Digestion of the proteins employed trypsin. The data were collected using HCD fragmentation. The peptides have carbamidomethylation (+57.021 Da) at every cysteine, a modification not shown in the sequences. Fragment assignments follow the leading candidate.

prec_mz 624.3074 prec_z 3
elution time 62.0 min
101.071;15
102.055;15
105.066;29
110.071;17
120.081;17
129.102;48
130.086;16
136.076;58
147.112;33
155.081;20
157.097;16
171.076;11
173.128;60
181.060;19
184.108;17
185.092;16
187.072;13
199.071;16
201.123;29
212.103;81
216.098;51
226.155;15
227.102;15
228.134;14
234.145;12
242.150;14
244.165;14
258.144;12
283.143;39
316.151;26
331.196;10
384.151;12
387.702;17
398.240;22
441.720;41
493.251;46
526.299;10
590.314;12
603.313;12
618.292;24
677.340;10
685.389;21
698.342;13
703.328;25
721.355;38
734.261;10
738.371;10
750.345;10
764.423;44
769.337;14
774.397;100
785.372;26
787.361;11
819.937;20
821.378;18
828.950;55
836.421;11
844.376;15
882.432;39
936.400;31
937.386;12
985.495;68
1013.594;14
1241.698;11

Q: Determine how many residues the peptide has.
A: The peptide is 20 residues long.

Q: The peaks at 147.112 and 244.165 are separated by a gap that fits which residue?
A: Gap: 97.053 | Match: proline (P) | Residue mass: 97.053

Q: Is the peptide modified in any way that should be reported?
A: No reportable modification.

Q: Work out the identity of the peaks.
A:
m/z 147.112: y1 +K
m/z 244.165: y2 +P
m/z 331.196: y3 +S
m/z 590.314: y6 +TSA
m/z 677.340: y7 +S
m/z 774.397: y8 +P
m/z 387.702: y8^2
m/z 985.495: y10 +PN
m/z 493.251: y10^2
m/z 201.123: b2 +SI
m/z 316.151: b3 +D
m/z 787.361: b9
m/z 129.102: y1-18
m/z 130.086: y1-17
m/z 226.155: y2-18
m/z 157.097: y3-18^2
m/z 173.128: a2
m/z 216.098: int SGA
m/z 228.134: int AGV
m/z 101.071: immonium Q

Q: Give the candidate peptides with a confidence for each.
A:
#1 SIDAQSGAGVPNPSTSASPK (prob. 99%)

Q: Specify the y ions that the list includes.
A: y1, y2, y3, y6, y7, y8 and y10.

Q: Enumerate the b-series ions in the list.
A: b2, b3 and b9.

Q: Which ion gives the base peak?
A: The m/z 774.397 peak is y8, meaning the last 8 residues (PSTSASPK), charge 1+.